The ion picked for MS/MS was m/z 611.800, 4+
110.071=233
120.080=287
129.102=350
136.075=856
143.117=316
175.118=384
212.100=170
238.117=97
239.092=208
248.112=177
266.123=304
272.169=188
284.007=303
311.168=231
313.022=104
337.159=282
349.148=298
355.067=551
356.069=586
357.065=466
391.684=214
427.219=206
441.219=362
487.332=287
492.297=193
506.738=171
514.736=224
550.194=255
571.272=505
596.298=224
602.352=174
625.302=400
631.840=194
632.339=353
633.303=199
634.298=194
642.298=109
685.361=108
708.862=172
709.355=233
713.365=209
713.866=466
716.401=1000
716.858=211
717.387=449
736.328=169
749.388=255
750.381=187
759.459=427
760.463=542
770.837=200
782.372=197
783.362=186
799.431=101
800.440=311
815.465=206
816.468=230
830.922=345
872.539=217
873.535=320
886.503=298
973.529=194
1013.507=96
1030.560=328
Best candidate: GAHAPHPNVM[Oxidation]PASMGSAVNDALKR (likely, 65%) / GAHAPHPNVMPASM[Oxidation]GSAVNDALKR (unlikely, 30%)
The peaks do not settle the modification site.
Protein match: Homeobox protein Meis2 (MEIS2, O14770)
Residues: 52-75
Labelled peaks for the leading candidate:
- 716.401: y6
- 571.272: b6
- 625.302: y18³⁺
- 175.118: y1
- 441.219: b9²⁺
- 1030.560: y10
- 266.123: b3
- 886.503: y8
- 487.332: y4
- 337.159: b4
- 110.071: imm. H
- 311.168: int(PNV)
- 514.736: b10²⁺
- 391.684: b8²⁺
- 815.465: y7
- 770.837: b16-H2O²⁺
- 633.303: b13-H2O²⁺
- 782.372: b8
- 973.529: y9
- 248.112: b3-H2O
- 602.352: y5
- 708.862: y14²⁺
- 736.328: b15²⁺
- 642.298: b13²⁺

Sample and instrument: The sample is from Homo sapiens. MS/MS fragmentation: HCD.